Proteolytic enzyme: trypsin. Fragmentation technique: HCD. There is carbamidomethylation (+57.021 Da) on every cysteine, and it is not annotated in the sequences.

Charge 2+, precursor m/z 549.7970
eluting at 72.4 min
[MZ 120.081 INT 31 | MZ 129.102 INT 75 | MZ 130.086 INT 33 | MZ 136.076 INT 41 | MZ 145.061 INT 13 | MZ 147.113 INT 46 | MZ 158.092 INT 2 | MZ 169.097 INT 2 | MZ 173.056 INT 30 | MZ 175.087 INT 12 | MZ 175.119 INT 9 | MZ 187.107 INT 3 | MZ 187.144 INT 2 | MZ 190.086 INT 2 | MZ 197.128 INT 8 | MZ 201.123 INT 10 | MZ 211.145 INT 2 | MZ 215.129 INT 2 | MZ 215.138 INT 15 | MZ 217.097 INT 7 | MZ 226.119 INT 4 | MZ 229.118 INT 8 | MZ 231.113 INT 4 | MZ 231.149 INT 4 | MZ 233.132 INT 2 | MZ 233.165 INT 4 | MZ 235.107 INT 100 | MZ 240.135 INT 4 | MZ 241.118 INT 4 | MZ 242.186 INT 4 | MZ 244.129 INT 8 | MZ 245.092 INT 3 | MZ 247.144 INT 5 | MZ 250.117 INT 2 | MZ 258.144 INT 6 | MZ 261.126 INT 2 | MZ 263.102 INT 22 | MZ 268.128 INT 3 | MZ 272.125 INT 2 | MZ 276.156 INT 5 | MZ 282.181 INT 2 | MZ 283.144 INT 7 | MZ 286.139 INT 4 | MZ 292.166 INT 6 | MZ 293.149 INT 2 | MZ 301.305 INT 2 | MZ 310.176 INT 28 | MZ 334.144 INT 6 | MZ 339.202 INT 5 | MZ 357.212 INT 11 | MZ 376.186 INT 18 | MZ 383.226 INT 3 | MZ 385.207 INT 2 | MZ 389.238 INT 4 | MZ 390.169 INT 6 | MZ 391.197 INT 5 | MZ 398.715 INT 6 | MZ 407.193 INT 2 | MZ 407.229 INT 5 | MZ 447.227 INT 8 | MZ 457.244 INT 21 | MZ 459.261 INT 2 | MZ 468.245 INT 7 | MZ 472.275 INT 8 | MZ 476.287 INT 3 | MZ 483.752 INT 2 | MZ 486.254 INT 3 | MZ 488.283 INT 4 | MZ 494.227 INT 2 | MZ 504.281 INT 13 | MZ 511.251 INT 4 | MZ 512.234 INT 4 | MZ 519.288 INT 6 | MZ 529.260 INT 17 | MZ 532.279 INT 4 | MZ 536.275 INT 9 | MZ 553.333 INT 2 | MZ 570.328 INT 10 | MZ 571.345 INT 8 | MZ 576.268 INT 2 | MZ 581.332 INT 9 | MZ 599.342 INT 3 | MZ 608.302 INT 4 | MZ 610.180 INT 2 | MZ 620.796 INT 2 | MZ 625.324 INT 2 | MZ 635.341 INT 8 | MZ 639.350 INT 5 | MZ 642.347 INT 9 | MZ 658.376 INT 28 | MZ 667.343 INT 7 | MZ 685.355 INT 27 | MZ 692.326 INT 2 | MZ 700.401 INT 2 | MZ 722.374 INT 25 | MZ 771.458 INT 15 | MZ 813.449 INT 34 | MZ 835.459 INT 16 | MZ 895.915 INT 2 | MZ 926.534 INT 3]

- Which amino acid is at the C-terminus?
  Lysine, K.

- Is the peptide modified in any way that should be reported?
  Yes, it is modified: carbamylation on the N-terminus.

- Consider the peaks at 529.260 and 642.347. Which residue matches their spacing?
  For a gap of 113.087, the match is leucine or isoleucine (L/I), with residue mass 113.084.

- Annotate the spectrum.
  imm F 120.081, y1-H2O 129.102, y1-NH3 130.086, imm Y 136.076, a1 145.061, y1 147.113, b1 173.056, a2 258.144, b2-H2O 268.128, b2 286.139, y2-H2O 292.166, y2-NH3 293.149, y2 310.176, int(IKD) 357.212, y6-NH3^2 398.715, y6^2 407.229, y3 457.244, int(KDIF) 504.281, b4-H2O 511.251, b4-NH3 512.234, b4 529.260, y4 570.328, b5-NH3 625.324, b5 642.347, y5-H2O 667.343, y5 685.355, y6 813.449, y7 926.534

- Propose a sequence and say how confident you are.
  (carb)-EIKDIFYK (confidence 0.99)
Probable second peptide in the scan: DFLSVM(ox)LEK/2 at m/z 549.28, with b2 263.102, y2 276.156, b3 376.186, y3 389.238, y4 536.275, y5 635.341, y6 722.374, y7 835.459